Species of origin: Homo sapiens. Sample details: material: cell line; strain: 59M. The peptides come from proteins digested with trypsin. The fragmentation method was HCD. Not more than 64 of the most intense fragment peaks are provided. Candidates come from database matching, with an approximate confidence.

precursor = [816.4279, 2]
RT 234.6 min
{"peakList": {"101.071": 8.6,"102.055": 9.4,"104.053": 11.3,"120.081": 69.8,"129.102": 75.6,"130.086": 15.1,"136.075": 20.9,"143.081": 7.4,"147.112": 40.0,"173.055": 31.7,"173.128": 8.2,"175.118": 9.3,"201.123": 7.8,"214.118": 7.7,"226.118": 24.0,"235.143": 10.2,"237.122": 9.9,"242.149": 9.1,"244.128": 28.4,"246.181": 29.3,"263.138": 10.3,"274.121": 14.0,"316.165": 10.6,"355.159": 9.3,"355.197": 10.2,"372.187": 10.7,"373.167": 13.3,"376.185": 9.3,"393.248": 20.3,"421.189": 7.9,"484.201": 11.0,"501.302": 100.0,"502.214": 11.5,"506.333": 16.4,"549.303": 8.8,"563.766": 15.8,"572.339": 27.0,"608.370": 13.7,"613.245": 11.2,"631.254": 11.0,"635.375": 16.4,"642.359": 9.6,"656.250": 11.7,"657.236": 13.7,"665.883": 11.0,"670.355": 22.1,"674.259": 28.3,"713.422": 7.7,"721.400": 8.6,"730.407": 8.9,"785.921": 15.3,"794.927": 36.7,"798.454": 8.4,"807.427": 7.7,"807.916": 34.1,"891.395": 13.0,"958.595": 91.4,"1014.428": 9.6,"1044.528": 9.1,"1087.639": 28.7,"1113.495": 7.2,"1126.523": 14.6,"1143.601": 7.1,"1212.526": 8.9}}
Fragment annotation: 102.055 imm. E, 120.081 imm. F, 129.102 y1-H2O, 130.086 y1-NH3, 147.112 y1, 173.055 b1, 244.128 int DK, 246.181 y2, 355.197 int KEP, 393.248 y3, 502.214 int EDKE, 506.333 y4, 563.766 b9(2+), 608.370 y10(2+), 635.375 y5, 656.250 b5-H2O, 657.236 b5-NH3, 665.883 y11(2+), 674.259 b5, 713.422 int PLIELF, 721.400 y12-H2O(2+), 730.407 y12(2+), 807.427 precursor-H2O(2+), 807.916 precursor-NH3(2+), 958.595 y8, 1087.639 y9, 1126.523 b9
Interpretation: (+43.01)-EEDKEPLIELFVK
Match confidence: 99%
Modifications: carbamylation on the N-terminus; Elemental formula: C74H118N16O25; Calculated mass: 1630.8454 Da; Precursor error: -2.5 ppm; Observed mass: 1630.841 Da; Order not fixed by the main ion series: P6-I8